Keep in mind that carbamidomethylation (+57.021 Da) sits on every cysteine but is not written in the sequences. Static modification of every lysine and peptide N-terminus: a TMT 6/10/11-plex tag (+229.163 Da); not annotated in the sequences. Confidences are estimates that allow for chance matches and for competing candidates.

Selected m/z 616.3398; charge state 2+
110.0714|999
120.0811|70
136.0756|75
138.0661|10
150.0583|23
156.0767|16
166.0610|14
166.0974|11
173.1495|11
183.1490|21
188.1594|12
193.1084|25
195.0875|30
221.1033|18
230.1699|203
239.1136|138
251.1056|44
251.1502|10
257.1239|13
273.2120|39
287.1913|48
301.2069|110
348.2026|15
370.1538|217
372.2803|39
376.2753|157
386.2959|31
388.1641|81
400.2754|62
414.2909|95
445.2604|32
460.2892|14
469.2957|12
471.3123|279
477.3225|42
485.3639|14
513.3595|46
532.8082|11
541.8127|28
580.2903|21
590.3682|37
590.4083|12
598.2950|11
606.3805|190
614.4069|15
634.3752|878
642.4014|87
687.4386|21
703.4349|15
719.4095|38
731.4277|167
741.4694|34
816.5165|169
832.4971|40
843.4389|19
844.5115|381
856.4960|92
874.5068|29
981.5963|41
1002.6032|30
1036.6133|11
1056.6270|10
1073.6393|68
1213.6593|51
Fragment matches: 110.0714 -> imm(H), 136.0756 -> imm(Y), 150.0583 -> y1, 221.1033 -> HT-H2O internal, 230.1699 -> cleaved tag, 239.1136 -> HT internal, 251.1056 -> y2, 251.1502 -> IH internal, 273.2120 -> a1, 301.2069 -> b1, 348.2026 -> PIH internal, 370.1538 -> y3-H2O, 386.2959 -> a2, 388.1641 -> y3, 414.2909 -> b2, 471.3123 -> b3, 532.8082 -> b8-H2O++, 541.8127 -> b8++, 580.2903 -> y5-H2O, 598.2950 -> y5, 606.3805 -> a4, 634.3752 -> b4, 703.4349 -> a5, 731.4277 -> b5, 816.5165 -> a6, 844.5115 -> b6
Leading candidate: AIGYPIHTM (very high)
PTMs: only the fixed ones
Share of listed intensity explained: 76%
Bonds covered: 8 of 8
Order not shown by the fragments: none

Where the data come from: Sample origin: Staphylococcus aureus. The sample: tmt mix: ticagrelor doses and temperatures (2D thermal proteome profiling). Digestion of the proteins employed trypsin. Data were collected on Q Exactive.